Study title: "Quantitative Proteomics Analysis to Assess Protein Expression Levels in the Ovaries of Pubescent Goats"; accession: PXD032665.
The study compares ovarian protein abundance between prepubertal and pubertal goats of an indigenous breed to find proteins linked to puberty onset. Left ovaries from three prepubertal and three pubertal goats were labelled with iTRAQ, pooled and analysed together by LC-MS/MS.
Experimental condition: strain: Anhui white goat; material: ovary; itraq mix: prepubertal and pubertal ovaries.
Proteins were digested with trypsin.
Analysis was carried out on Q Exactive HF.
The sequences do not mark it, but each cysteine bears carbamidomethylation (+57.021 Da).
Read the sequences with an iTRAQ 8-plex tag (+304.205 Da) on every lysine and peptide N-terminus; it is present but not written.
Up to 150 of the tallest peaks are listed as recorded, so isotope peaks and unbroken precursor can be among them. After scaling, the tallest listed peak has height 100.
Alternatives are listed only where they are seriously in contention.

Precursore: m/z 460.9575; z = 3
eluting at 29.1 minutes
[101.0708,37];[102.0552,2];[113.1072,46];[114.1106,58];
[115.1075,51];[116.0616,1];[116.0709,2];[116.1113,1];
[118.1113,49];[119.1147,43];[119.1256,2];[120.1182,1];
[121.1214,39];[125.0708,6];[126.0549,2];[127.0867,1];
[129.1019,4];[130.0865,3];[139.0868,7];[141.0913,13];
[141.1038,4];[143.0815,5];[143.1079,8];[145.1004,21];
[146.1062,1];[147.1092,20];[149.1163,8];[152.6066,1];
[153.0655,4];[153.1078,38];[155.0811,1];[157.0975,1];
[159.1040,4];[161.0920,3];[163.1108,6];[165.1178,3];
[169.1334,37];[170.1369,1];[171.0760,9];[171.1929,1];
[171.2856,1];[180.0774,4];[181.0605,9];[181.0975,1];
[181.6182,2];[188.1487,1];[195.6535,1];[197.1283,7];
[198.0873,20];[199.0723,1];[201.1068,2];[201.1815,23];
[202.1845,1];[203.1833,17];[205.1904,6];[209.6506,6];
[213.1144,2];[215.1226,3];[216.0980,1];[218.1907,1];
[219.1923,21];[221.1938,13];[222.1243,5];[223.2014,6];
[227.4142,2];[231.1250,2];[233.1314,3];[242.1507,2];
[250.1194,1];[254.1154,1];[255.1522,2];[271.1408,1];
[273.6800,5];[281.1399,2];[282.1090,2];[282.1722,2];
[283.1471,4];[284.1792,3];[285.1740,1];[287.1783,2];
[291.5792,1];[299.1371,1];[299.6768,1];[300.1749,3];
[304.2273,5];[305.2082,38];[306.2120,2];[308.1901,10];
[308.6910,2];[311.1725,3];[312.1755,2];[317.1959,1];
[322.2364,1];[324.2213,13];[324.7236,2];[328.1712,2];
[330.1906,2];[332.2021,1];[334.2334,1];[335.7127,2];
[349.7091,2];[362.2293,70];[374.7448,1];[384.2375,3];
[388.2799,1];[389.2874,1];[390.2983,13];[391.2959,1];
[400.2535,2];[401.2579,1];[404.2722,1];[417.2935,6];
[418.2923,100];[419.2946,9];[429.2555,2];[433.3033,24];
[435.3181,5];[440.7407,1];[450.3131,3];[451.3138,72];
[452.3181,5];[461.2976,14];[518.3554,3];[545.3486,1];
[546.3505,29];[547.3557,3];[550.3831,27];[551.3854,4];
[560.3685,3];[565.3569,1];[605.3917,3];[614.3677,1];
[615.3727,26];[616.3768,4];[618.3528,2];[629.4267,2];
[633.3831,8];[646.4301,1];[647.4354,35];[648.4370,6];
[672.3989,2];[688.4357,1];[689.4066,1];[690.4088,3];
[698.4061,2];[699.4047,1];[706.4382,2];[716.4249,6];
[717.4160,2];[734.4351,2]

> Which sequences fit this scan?
* IQSTPVK [confident]

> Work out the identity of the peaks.
451.3138: y1; 550.3831: y2; 647.4354: y3; 324.2213: y3++; 374.7448: y4++; 418.2923: b1; 546.3505: b2; 633.3831: b3; 734.4351: b4; 433.3033: y1-H2O; 629.4267: y3-H2O; 615.3727: b3-H2O; 716.4249: b4-H2O; 390.2983: a1; 518.3554: a2; 605.3917: a3; 706.4382: a4; 101.0708: imm. Q; 305.2082: intact tag; 113.1072: reporter ion; 114.1106: reporter ion; 115.1075: reporter ion; 116.1113: reporter ion; 118.1113: reporter ion; 119.1147: reporter ion; 120.1182: reporter ion; 121.1214: reporter ion; 306.2120: intact tag M+1; 324.7236: y3++ M+1; 419.2946: b1 M+1; 452.3181: y1 M+1; 547.3557: b2 M+1; 551.3854: y2 M+1; 616.3768: b3-H2O M+1; 648.4370: y3 M+1

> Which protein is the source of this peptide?
small monomeric GTPase (RAB1A, A0A452EJN1), residues 193 to 199.